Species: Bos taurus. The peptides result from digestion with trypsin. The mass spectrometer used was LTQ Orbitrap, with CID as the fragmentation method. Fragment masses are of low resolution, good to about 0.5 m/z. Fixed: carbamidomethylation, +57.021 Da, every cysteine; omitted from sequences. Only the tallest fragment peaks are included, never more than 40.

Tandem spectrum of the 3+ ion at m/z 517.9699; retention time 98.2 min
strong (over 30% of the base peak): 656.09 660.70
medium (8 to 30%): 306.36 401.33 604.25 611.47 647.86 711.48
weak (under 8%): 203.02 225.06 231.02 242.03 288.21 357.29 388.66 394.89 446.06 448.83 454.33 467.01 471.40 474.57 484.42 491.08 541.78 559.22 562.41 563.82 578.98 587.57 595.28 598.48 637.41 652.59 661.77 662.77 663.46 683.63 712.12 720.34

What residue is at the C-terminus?
It is arginine (R).

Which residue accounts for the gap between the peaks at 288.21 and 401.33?
Measured gap 113.12 versus residue mass 113.08: a match to leucine or isoleucine (L/I).

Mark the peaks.
288.21 y2; 401.33 y3; 611.47 y5; 306.36 y5^2+; 484.42 y8^2+; 598.48 y10^2+; 656.09 y11^2+; 471.40 b8^2+

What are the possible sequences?
1) LQDLDKNNPILLR | almost certain

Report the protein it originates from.
glutamate carboxypeptidase II (FOLH1, F1MUP1), residues 654 to 666.

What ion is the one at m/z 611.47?
The peak at m/z 611.47 belongs to y5, i.e. the last 5 residues (PILLR), charge 1+.

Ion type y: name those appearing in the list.
y2, y3, y5, y8, y10 and y11.